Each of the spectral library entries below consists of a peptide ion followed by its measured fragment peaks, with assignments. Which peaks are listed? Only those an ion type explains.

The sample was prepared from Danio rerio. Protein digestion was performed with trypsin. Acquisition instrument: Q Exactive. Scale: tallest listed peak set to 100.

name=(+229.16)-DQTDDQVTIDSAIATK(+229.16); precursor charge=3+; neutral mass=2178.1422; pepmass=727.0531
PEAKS
230.170; 25 [intact tag] | 376.276; 45 [y1] | 473.257; 17 [b2] | 477.325; 52 [y2] | 548.361; 54 [y3] | 661.446; 24 [y4] | 689.334; 27 [b4] | 804.359; 57 [b5] | 932.419; 100 [b6] | 1031.478; 22 [b7]
1114.519; 22 [b8-18]
Assignment confidence: 0.99

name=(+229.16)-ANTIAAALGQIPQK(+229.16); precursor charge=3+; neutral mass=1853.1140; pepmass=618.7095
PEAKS
230.170; 80 [intact tag] | 376.276; 78 [y1] | 504.334; 26 [y2] | 516.298; 20 [b3] | 601.390; 100 [y3] | 700.418; 28 [b5] | 771.457; 74 [b6] | 842.496; 62 [b7]
Assignment confidence: 0.99

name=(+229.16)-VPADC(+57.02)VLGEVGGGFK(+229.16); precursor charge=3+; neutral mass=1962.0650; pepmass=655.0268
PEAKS
120.081; 14 [imm. F] | 133.043; 15 [imm. C(cam)] | 230.170; 100 [intact tag] | 301.244; 11 [a1] | 329.239; 60 [b1] | 376.275; 63 [y1] | 497.330; 15 [b3] | 523.347; 11 [y2] | 580.366; 15 [y3] | 612.359; 66 [b4]
637.390; 30 [y4] | 694.408; 83 [y5] | 772.388; 73 [b5] | 871.457; 40 [b6]
Assignment confidence: 0.99